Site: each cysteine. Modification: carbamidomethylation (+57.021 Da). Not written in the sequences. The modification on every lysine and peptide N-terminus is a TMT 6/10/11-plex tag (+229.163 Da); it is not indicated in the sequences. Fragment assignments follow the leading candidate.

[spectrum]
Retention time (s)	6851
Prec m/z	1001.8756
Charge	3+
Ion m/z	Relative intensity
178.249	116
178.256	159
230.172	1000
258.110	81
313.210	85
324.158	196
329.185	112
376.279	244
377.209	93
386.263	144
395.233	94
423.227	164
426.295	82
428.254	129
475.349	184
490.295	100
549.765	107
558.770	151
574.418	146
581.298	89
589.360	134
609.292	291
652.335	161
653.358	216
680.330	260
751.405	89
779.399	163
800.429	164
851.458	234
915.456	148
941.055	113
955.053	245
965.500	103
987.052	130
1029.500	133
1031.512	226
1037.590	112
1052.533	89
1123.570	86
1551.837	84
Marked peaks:
- 230.172: cleaved tag
- 258.110: int GEA
- 324.158: int PPE
- 377.209: b1
- 423.227: y4
- 426.295: b2-CH4SO
- 490.295: b2
- 589.360: b3-CH4SO
- 609.292: y6
- 653.358: b3
- 800.429: b4
- 851.458: b5-CH4SO
- 915.456: b5
- 965.500: b6-CH4SO
- 987.052: b13^2+
- 1029.500: b6
- 1031.512: y10
- 1052.533: b7-CH4SO
- 1123.570: b8-CH4SO
- 1551.837: b12-CH4SO
Possible peptides:
1. M[Oxidation]IYFDNSATTLIKPPEVGEAVAY 90%
Theoretical neutral mass: 3002.5717 Da
Error: +11.1 ppm
Bond coverage: 9 of 22
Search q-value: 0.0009
Order not fixed by the main ion series: S7-K13, P14-V17, G18-E19, A20-Y23

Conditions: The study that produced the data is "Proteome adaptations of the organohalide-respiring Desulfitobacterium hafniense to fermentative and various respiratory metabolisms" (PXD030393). The origin of the sample is Desulfitobacterium hafniense DCB-2. Conditions of this sample: strain: DCB-2; material: cells; extract: OFF-Gel peptide fraction; fraction: 01. Digestion of the proteins employed trypsin. MS2 spectra: HCD, acquired on Orbitrap Fusion Lumos.